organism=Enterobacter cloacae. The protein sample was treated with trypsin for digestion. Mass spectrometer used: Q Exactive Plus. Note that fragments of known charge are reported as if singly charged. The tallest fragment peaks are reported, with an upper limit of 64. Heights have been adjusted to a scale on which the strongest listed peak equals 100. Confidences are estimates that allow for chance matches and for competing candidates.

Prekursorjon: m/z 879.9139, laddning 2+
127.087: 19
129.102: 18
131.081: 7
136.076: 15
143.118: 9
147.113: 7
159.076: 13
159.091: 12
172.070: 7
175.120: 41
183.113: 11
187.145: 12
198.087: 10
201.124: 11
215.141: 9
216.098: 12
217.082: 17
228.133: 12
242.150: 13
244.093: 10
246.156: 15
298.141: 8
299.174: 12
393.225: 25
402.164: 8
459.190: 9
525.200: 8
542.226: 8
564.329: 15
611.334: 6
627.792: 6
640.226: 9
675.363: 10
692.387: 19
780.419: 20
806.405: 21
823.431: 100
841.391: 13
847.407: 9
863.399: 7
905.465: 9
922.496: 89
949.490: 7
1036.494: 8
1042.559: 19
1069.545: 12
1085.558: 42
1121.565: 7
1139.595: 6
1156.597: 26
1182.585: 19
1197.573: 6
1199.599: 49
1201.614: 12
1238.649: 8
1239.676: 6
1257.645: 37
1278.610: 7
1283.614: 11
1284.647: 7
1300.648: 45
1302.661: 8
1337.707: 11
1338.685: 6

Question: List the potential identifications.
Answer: GTGNETNYVMQK(+43.01)FAR
Confidence in the match: probable, 90%

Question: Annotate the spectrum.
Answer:
* 823.431 = y6
* 922.496 = y7
* 1199.599 = y9
* 1300.648 = y10
* 1085.558 = y8
* 175.120 = y1
* 393.225 = y3
* 806.405 = y6-NH3
* 692.387 = y5
* 1182.585 = y9-NH3
* 136.076 = immonium Y
* 246.156 = y2
* 564.329 = y4
* 159.076 = b2
* 216.098 = b3
* 1283.614 = y10-NH3
* 244.093 = int. NE
* 675.363 = y5-NH3
* 198.087 = b3-H2O
* 459.190 = b5
* 905.465 = y7-NH3
* 402.164 = int. TGNE
* 542.226 = b6-H2O
* 172.070 = int. GN
* 131.081 = a2

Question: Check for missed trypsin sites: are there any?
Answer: No missed cleavages.